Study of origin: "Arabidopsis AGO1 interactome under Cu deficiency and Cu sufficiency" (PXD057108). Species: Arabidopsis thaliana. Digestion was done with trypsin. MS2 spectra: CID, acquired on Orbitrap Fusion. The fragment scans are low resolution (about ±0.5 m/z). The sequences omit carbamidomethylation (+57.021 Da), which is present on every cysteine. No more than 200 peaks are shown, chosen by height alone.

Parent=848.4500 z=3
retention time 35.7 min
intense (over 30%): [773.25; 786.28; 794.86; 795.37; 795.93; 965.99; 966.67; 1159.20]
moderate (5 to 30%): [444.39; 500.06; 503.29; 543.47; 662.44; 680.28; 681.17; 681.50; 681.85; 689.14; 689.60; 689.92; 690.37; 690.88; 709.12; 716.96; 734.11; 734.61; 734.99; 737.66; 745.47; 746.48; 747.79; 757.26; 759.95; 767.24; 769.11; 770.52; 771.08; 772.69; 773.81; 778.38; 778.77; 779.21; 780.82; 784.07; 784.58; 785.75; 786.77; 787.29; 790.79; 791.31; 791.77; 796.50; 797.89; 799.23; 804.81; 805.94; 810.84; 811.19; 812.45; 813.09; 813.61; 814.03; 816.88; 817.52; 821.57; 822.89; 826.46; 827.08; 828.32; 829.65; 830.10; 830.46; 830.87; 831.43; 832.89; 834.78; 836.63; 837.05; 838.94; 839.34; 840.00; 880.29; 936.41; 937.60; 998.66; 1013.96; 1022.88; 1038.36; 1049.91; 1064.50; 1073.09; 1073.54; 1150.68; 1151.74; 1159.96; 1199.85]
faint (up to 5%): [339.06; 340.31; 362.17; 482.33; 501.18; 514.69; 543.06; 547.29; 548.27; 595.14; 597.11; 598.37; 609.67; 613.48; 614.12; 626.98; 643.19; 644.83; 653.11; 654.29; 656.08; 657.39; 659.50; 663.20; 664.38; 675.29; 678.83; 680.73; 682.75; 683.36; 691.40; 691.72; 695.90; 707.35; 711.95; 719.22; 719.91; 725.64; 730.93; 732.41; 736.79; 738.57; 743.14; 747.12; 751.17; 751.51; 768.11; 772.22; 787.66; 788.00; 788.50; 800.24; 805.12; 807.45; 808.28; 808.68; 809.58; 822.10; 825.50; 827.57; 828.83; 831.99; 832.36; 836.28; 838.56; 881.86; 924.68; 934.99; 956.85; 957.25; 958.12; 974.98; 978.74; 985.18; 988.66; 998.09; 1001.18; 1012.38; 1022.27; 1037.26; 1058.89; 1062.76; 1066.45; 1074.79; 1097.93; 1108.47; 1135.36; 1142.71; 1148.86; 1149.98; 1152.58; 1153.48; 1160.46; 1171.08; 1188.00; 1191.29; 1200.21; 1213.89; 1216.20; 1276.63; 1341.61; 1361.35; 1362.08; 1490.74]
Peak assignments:
- 362.17: y3
- 936.41: y8
- 681.85: y13(2+)
- 745.47: y14(2+)
- 795.37: y15(2+)
- 880.29: y17(2+)
- 965.99: y19(2+)
- 1022.88: y20(2+)
- 1073.09: y21(2+)
- 1159.20: y23(2+)
- 773.25: y23(3+)
- 791.31: y7-NH3
- 795.93: b17-H2O(2+) or b17-NH3(2+)
- 937.60: y18(2+) or b10-H2O
Candidate: ILGDTIGNGNVKPAASVKEESTTNK
Confidence: good
Mods: none | Mass error: +1.7 ppm | Cleavages seen: 10 of 24 | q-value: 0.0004 | Order taken from the database: G3-D4, G7-N8, G9-N10, P13-V17, K18-T22, T23-K25